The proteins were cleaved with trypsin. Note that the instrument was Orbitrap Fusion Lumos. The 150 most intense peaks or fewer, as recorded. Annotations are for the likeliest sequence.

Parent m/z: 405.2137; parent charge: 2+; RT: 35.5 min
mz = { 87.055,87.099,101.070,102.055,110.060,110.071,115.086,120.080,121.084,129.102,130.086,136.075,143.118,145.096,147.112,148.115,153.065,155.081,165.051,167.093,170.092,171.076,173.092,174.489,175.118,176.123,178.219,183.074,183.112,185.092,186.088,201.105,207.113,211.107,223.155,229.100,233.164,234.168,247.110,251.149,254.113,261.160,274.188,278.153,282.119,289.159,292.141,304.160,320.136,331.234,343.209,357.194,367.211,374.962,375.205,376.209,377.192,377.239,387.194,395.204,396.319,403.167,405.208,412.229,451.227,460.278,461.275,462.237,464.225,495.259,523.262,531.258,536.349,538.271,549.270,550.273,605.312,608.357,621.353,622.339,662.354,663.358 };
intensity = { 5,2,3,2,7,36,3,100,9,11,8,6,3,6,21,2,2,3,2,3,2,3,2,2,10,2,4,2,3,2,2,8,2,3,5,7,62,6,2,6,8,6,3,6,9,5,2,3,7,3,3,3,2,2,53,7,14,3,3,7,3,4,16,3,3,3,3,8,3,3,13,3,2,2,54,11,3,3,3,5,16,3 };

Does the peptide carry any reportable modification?
Nope.

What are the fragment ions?
120.080 = imm(F) | 121.084 = imm(F) iso1 | 129.102 = y1-H2O | 130.086 = y1-NH3 | 147.112 = y1 | 148.115 = y1 iso1 | 185.092 = int SP | 201.105 = int PM-CO | 229.100 = int PM | 233.164 = a2 | 234.168 = a2 iso1 | 261.160 = b2 | 278.153 = y2 | 357.194 = y3-H2O | 375.205 = y3 | 376.209 = y3 iso1 | 403.167 = int SSPM | 462.237 = y4 | 531.258 = y5-H2O | 549.270 = y5 | 550.273 = y5 iso1 | 662.354 = y6 | 663.358 = y6 iso1

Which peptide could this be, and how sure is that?
FISSPMK 99%

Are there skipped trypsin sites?
Zero.

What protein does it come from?
Cation-independent mannose-6-phosphate receptor (IGF2R, P11717), residues 551 to 557.

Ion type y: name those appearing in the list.
y1, y2, y3, y4, y5 and y6.